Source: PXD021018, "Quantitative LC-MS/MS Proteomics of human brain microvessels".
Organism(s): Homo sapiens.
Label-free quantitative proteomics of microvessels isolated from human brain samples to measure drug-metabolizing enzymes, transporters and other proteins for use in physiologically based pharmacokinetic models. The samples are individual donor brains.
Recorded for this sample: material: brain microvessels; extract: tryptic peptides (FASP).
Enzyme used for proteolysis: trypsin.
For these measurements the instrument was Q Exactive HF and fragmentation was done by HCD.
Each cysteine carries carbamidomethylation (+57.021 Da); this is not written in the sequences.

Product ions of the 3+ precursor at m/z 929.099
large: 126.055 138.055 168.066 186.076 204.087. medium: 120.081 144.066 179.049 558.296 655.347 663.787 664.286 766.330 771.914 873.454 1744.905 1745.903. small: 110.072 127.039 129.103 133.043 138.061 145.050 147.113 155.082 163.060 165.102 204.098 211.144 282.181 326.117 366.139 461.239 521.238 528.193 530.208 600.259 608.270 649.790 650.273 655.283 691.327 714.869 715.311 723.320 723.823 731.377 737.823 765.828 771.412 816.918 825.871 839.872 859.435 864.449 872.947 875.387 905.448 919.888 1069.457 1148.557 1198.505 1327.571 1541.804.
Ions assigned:
m/z 147.11: y1
m/z 461.24: y4
m/z 691.33: y6
m/z 905.45: y8
m/z 714.87: y13(2+)
m/z 211.14: b2
m/z 282.18: b3
m/z 129.10: y1-H2O
m/z 138.06: HexNAc fragment
m/z 144.07: HexNAc fragment
m/z 168.07: HexNAc-2H2O
m/z 186.08: HexNAc-H2O
m/z 204.09: HexNAc
m/z 366.14: HexHexNAc
m/z 528.19: Hex2HexNAc
m/z 771.41: Y0(2+)
m/z 872.95: Y1(2+)
m/z 1541.80: Y0
m/z 1744.91: Y1
m/z 771.91: Y0(2+) M+1
m/z 1745.90: Y1 M+1
Assignment: IPAINQTITEANEK plus an N-glycan near 1241 Da; its composition is open, taking the precursor as the M+2 isotope peak
ID confidence: high, 90%
Competing matches: nothing close